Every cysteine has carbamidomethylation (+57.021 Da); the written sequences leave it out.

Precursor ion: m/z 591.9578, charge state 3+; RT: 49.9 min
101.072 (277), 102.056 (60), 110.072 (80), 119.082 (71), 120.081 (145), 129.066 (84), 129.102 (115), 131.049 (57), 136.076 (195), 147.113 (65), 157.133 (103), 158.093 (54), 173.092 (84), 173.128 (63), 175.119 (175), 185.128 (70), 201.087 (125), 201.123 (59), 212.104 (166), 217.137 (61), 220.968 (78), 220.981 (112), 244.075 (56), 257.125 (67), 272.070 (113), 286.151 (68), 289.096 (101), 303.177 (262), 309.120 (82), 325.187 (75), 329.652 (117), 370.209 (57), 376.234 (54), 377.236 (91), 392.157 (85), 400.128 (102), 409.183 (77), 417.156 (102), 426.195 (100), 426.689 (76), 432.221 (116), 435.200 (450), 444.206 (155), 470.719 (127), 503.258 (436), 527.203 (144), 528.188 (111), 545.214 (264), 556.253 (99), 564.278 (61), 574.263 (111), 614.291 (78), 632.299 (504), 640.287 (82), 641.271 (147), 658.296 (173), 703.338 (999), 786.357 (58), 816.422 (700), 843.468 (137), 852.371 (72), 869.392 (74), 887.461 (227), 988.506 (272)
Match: QCQQLQTAIAEAEQR
Probability correct: 99%
Other contenders: none
Chemical formula: C71H120N24O27S
Calculated monoisotopic mass: 1772.8475 Da
Precursor mass error: +2.3 ppm
Intensity explained: 65%
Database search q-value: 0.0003
From protein: Keratin, type II cytoskeletal 79 (KRT79, Q5XKE5)
Position in protein: 382-396
Species: Homo sapiens
Precursor neutral mass: 1772.852 Da
Peaks accounted for:
101.072 277 a1
102.056 60 imm E
110.072 80 unknown
119.082 71 unknown
120.081 145 unknown
129.066 84 unknown
129.102 115 unknown
131.049 57 unknown
136.076 195 unknown
147.113 65 unknown
157.133 103 int. AI-CO
158.093 54 y1-NH3
173.092 84 int. TA
173.128 63 unknown
175.119 175 y1
185.128 70 int. AI
201.087 125 int. AE
201.123 59 unknown
212.104 166 unknown
217.137 61 unknown
220.968 78 unknown
220.981 112 unknown
244.075 56 unknown
257.125 67 int. QQ
272.070 113 b2-NH3
286.151 68 y2-NH3
289.096 101 b2
303.177 262 y2
309.120 82 unknown
325.187 75 unknown
329.652 117 unknown
370.209 57 int. QQL
376.234 54 unknown
377.236 91 unknown
392.157 85 unknown
400.128 102 b3-NH3
409.183 77 unknown
417.156 102 b3
426.195 100 unknown
426.689 76 unknown
432.221 116 y3
435.200 450 unknown
444.206 155 unknown
470.719 127 unknown
503.258 436 y4
527.203 144 b4-H2O
528.188 111 b4-NH3
545.214 264 b4
556.253 99 unknown
564.278 61 unknown
574.263 111 unknown
614.291 78 y5-H2O
632.299 504 y5
640.287 82 b5-H2O
641.271 147 b5-NH3
658.296 173 b5
703.338 999 y6
786.357 58 b6
816.422 700 y7
843.468 137 unknown
852.371 72 unknown
869.392 74 b7-H2O
887.461 227 y8
988.506 272 y9

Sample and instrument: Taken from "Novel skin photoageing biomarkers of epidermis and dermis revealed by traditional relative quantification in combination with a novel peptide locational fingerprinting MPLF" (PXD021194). The origin of the sample is Homo sapiens. The sample: material: skin epidermis. The peptides result from digestion with trypsin. For these measurements the instrument was Q Exactive and fragmentation was done by HCD.